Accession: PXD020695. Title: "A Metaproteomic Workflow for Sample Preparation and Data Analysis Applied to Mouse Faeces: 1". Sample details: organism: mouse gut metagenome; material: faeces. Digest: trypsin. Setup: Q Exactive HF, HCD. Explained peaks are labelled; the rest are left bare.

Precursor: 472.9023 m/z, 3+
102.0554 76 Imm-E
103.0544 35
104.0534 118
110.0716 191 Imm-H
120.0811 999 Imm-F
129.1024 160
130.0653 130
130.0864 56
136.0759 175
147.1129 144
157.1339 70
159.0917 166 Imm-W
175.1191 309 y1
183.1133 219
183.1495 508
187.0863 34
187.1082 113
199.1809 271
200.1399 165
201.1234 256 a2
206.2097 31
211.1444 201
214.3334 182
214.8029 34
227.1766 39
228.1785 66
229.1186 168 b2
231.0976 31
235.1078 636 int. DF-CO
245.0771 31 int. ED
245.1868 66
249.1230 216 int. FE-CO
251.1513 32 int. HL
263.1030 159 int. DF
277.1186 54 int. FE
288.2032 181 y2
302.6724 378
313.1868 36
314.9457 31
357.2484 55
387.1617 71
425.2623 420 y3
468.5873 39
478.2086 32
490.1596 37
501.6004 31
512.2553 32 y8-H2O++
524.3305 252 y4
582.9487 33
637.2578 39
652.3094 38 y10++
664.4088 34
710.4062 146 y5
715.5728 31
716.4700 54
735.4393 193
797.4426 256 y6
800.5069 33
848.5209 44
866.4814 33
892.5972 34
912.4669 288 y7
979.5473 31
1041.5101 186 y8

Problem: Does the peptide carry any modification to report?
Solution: No, none to report.

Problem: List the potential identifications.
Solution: IDFEDSWVHLR, confident, 99%

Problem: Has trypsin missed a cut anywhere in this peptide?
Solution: No missed sites.

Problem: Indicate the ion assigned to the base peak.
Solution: Peak at m/z 120.0811, assigned Imm-F: the immonium ion of phenylalanine.

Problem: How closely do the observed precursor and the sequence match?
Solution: Compared with the calculated m/z (472.9017), the error amounts to +1.2 ppm.

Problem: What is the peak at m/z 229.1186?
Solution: m/z 229.1186 is identified as b2, representing the first 2 residues (ID), charge 1+.